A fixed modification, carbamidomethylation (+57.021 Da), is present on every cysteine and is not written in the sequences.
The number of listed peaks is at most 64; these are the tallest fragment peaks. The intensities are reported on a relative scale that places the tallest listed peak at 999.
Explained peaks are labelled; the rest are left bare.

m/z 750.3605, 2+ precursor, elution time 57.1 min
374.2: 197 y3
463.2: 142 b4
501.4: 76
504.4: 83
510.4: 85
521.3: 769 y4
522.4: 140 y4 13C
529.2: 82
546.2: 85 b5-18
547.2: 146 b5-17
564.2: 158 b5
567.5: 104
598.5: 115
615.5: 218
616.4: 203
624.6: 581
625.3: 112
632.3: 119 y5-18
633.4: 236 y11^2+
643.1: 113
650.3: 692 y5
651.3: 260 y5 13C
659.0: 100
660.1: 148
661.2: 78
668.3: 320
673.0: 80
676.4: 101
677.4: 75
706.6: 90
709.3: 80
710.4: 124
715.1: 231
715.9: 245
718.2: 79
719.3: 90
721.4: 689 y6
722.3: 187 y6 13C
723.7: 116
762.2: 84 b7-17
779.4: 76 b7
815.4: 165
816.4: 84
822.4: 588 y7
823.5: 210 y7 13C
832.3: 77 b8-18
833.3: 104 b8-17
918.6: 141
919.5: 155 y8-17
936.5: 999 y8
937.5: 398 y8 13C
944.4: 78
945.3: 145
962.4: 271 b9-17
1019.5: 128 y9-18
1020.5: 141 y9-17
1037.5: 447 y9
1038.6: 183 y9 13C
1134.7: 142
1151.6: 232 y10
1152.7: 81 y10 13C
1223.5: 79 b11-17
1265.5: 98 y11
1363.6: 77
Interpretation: FSNNTNTAEFNLK, 99%
Modified residues: none | Elemental formula: C65H98N18O23 | Monoisotopic mass: 1498.7052 Da | Share of listed intensity explained: 64% | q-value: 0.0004 | Source protein: DUF1410 domain-containing protein (mhp447, Q600K8) | Precursor neutral mass: 1498.706 Da

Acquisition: Species listed for the study: Mesomycoplasma hyopneumoniae 232 and Mycoplasma feriruminatoris. Conditions of this sample: strain: 232; material: cells; medium: Hayflick medium without glucose with 0.5% sodium pyruvate; time: 48 h growth. Cleavage enzyme: trypsin. Instrument: LTQ Orbitrap Velos (fragmentation by CID). The fragment scans are low resolution (about ±0.5 m/z).